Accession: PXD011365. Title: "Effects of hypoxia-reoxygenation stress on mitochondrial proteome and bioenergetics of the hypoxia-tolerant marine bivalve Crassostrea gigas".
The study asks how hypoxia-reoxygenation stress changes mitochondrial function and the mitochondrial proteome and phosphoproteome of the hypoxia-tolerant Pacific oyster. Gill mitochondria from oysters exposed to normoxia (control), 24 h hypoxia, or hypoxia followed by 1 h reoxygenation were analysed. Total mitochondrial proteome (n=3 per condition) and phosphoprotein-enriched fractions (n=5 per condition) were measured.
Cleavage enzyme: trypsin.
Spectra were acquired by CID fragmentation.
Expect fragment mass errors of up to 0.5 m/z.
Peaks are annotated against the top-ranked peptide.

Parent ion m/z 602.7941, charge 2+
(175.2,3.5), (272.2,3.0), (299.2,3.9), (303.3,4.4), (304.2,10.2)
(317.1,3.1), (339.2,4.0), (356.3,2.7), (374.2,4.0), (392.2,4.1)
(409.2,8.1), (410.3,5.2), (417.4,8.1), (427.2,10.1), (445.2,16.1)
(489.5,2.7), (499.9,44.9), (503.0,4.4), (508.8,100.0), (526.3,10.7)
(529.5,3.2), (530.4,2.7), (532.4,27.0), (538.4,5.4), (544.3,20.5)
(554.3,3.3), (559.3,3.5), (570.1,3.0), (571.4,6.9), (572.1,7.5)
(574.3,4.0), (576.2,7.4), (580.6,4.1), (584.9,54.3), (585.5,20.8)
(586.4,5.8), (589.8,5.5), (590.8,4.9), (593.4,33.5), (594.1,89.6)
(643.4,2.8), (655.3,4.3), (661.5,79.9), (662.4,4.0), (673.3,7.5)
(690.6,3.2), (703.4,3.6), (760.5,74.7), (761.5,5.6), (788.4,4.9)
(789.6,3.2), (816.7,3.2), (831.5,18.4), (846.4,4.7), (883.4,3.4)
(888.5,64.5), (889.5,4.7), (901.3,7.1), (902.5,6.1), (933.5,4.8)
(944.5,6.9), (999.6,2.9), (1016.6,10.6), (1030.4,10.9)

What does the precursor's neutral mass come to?
Take the m/z, subtract 1.00728, multiply what remains by 2, and you get 1203.574 Da.

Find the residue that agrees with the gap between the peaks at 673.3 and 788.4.
A gap of 115.1 fits aspartate (D), residue mass 115.0.

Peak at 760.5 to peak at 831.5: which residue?
A difference of 71.0 is observed; it matches alanine (A), residue mass 71.0.

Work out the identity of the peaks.
508.8  y9++
594.1  precursor-H2O++
661.5  y5+
760.5  y6+
888.5  y8+
499.9  y9-H2O++
532.4  y4+
544.3  b6+
831.5  y7+
445.2  b5+
1030.4  b10+
526.3  b6-H2O+
1016.6  y9+
304.2  y2+
427.2  b5-H2O+
417.4  y3+
673.3  b7+
901.3  b9+
761.5  y6+ 13C
788.4  b8+
889.5  y8+ 13C
655.3  b7-H2O+
662.4  y5+ 13C
374.2  b4+
299.2  b3-H2O+
175.2  y1+
883.4  b9-H2O+
317.1  b3+
999.6  y9-NH3+
643.4  y5-H2O+
356.3  b4-H2O+

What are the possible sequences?
STQGAVEDLER
Reliability: 0.99